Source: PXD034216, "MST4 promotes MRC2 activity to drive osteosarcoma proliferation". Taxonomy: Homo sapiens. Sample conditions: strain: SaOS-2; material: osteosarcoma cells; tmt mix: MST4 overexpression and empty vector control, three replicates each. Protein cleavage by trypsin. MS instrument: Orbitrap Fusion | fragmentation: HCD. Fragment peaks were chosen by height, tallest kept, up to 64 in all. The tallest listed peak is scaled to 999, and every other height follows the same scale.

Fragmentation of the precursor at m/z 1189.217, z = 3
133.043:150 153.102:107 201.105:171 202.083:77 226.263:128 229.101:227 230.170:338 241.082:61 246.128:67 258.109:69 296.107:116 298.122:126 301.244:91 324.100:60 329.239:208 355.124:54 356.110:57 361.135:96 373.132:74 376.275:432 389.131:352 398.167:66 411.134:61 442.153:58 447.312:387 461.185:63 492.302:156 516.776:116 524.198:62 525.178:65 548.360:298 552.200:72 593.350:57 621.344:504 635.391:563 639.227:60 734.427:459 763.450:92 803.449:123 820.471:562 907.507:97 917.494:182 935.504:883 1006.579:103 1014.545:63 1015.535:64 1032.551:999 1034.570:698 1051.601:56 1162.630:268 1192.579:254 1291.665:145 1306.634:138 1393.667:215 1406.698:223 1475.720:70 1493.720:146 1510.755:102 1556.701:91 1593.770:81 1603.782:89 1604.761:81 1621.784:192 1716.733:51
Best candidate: [TMT6plex]-VYELSNVQEDSQPMC[Carbamidomethyl]YSNC[Carbamidomethyl]PDGQSTAK[TMT6plex], 0.99
PTMs: a TMT 6/10/11-plex tag on the N-terminus, carbamidomethylation on C15, carbamidomethylation on C19 and a TMT 6/10/11-plex tag on K27
Formula: C143[13C]8H235N37[15N]2O54S3
Intensity explained: 89%
Protein match: Intercellular adhesion molecule 1 (ICAM1, P05362)
Measured neutral mass: 3564.629 Da
Stretches of unproven order: S5-N6, P13-Y16, P20-D21
Marked peaks:
- imm C(cam), 133.043
- int(PM-28), 201.105
- int(SN), 202.083
- int(PM), 229.101
- cleaved tag, 230.170
- int(QE), 258.109
- int(C[Carbamidomethyl]Y-28), 296.107
- a1, 301.244
- int(C[Carbamidomethyl]Y), 324.100
- b1, 329.239
- int(QED-18), 355.124
- int(QED), 373.132
- y1, 376.275
- int(PMC[Carbamidomethyl]), 389.131
- int(PDGQ), 398.167
- int(C[Carbamidomethyl]YS), 411.134
- y2, 447.312
- b2, 492.302
- y8^2+, 516.776
- int(C[Carbamidomethyl]YSN), 525.178
- y3, 548.360
- a3, 593.350
- b3, 621.344
- y4, 635.391
- int(PMC[Carbamidomethyl]YS), 639.227
- b4, 734.427
- y5, 763.450
- b5-18, 803.449
- y6, 820.471
- a6, 907.507
- b6-18, 917.494
- b6, 935.504
- a7, 1006.579
- y8-18, 1014.545
- y8, 1032.551
- b7, 1034.570
- b8, 1162.630
- y9, 1192.579
- b9, 1291.665
- y10, 1306.634
- y11, 1393.667
- b10, 1406.698
- b11-18, 1475.720
- b11, 1493.720
- b12-18, 1603.782
- b12-17, 1604.761
- b12, 1621.784